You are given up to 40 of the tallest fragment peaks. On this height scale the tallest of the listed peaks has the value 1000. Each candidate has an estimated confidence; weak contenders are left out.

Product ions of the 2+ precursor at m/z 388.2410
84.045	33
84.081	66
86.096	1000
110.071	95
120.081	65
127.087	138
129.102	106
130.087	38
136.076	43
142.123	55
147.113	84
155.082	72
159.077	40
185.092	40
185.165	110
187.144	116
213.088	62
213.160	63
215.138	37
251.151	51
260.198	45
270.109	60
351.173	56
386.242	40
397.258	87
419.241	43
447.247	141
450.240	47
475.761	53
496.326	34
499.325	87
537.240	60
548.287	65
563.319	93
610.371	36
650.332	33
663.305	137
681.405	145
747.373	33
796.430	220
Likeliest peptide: VLIVGM(ox)K
Confidence in the match: 0.98
Modified residues: oxidation on M6
Calculated monoisotopic mass: 774.4673 Da
Error: +0.1 ppm
Bonds covered: 4 of 6
Taxon: Mus musculus
Neutral mass: 774.467 Da
Peaks accounted for: 84.081 -> imm K-NH3, 86.096 -> imm L/I, 129.102 -> y(1)-H2O, 130.087 -> y(1)-NH3, 147.113 -> y(1), 185.165 -> a(2), 213.160 -> b(2), 351.173 -> y(3), 386.242 -> y(4)-CH4SO, 450.240 -> y(4), 499.325 -> y(5)-CH4SO, 563.319 -> y(5)
Looks chimeric with: ITGPDANVHLK, 3+, precursor 388.88. Ions: 215.138 -> b(2), 260.198 -> y(2), 397.258 -> y(3), 496.326 -> y(4), 610.371 -> y(5), 681.405 -> y(6), 796.430 -> y(7)

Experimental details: Source species: Mus musculus. Proteins were subjected to digestion with trypsin. Which instrument and fragmentation? Orbitrap Exploris 480 and HCD.